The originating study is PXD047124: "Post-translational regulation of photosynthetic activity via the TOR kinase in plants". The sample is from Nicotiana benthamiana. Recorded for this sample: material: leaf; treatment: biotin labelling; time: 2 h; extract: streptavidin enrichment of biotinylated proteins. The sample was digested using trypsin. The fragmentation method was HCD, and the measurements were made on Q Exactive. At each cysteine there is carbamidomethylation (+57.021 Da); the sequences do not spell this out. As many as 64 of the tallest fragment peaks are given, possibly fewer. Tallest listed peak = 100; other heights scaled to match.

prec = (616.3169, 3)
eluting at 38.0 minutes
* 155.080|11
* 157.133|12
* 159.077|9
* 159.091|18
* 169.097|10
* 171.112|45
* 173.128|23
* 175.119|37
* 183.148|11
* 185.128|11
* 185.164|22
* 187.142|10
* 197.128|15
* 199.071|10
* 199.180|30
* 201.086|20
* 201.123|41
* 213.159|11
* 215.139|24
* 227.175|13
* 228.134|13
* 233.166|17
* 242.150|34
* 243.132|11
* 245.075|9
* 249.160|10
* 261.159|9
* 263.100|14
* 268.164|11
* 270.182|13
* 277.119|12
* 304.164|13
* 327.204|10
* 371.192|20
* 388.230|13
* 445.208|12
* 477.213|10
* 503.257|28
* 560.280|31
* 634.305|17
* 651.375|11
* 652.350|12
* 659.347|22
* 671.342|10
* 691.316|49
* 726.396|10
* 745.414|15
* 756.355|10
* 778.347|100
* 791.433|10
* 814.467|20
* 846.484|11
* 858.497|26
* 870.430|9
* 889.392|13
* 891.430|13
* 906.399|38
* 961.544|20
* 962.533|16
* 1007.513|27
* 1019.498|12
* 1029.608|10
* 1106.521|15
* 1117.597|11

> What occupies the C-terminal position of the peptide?
R (arginine).

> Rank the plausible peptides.
GLAEVGLTSLQSGMDNVR
Est. probability: 99%

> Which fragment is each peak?
175.119 y1+, 388.230 y3+, 503.257 y4+, 634.305 y5+, 691.316 y6+, 778.347 y7+, 906.399 y8+, 1019.498 y9+, 1106.521 y10+, 171.112 b2+, 242.150 b3+, 371.192 b4+, 243.132 y4-H2O++, 889.392 y8-NH3+, 270.182 int(VGL)

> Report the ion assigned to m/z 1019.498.
mz=1019.498; ion=y9+; description=the last 9 residues (LQSGMDNVR), charge 1+

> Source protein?
Ferredoxin--nitrite reductase, chloroplastic (LOC104226228, A0A1U7WQE3, Nicotiana sylvestris), residues 187 to 204 (not unique: other genes encoding it, 4).